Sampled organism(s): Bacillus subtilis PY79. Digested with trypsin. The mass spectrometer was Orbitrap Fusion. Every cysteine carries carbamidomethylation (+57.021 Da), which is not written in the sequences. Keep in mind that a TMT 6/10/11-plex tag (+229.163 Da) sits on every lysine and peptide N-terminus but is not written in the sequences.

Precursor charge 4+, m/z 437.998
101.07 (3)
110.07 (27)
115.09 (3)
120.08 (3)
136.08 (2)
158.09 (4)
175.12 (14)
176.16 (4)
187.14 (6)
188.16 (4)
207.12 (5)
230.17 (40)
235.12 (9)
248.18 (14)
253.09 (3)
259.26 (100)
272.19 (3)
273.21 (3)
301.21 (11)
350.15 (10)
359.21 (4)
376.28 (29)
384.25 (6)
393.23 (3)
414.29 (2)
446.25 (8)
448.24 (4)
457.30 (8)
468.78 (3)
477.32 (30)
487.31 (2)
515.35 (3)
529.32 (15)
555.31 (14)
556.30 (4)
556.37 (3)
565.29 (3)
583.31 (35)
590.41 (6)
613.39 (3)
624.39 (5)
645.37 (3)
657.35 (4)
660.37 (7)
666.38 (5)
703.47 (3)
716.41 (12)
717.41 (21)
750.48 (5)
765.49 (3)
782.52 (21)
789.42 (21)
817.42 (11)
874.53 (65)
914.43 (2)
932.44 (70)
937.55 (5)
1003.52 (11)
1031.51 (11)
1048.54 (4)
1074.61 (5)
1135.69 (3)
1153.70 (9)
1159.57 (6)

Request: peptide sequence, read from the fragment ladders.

Precursor at m/z 437.998 and 4+, hence neutral mass 1747.963 Da.

Stepping through the y ions from the C-terminus, beginning from water plus a proton (19.018):
y1 376.28: +357.26 = K(+229.16)
y2 477.32: +101.04 = T
y3 590.41: +113.09 = L/I
From the last y ion to the whole peptide (MH+): 1158.56 = residues left unassigned

The b ions, taken from the N-terminus, build up from a proton (1.007):
b1 359.21: +358.20 = E with the terminal +229.16
b2 446.25: +87.04 = S
b3 583.31: +137.06 = H
b5 817.42: +234.11 = a gap, perhaps A + Y, or F + S, or H + P
b6 932.44: +115.02 = D
b7 1031.51: +99.07 = V
b8 1159.57: +128.06 = Q
Subtract the last b ion from the whole peptide (MH+, less water): 571.39 = residues left unassigned

The steps fix ESH[234.11]DVQLTK, where a mass stands for residues that they leave open. Any L could be I.

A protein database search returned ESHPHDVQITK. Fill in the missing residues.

The gap of 234.11 is PH, calculated 234.112.
Calculated mass 1747.962 Da; observed 1747.963 Da.

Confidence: almost certain, 99%
Annotation:
101.07  Q immonium
110.07  H immonium
230.17  whole tag
350.15  int PHD
359.21  b1
376.28  y1
446.25  b2
477.32  y2
555.31  a3
565.29  b3-H2O
583.31  b3
590.41  y3
789.42  a5
817.42  b5
914.43  b6-H2O
932.44  b6
1003.52  a7
1031.51  b7
1159.57  b8